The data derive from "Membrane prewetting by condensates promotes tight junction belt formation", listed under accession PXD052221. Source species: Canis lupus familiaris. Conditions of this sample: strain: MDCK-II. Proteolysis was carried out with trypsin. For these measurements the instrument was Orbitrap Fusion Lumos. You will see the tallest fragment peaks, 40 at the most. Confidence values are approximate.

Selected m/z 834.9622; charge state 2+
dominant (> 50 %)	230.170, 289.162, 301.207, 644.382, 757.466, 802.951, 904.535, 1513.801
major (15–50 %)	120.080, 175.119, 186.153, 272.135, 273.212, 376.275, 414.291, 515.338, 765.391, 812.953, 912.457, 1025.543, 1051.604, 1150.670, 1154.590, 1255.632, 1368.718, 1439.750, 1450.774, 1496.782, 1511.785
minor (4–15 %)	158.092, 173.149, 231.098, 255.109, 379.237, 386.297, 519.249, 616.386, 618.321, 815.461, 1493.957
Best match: [+229.1629]-ALTELFFVTENR (confidence 99%)
Mass error: +0.8 ppm
Matched intensity: 72%
Bond coverage: 10 of 11
Protein match: Zinc finger ZZ-type and EF-hand domain containing 1 (ZZEF1, A0A8C0NH01)
Location: 2901-2912
Neutral mass: 1667.910 Da
Stretches of unproven order: T9-E10
Assignments:
644.38: b4
904.54: b6
230.17: whole tag
301.21: b1
757.47: b5
289.16: y2
1255.63: y10
1368.72: y11
175.12: y1
1051.60: b7
120.08: F immonium
414.29: b2
273.21: a1
1025.54: y8
1154.59: y9
515.34: b3
272.14: y2-17
912.46: y7
765.39: y6
1150.67: b8
519.25: y4
158.09: y1-17
618.32: y5
231.10: int(TE)
616.39: a4
386.30: a2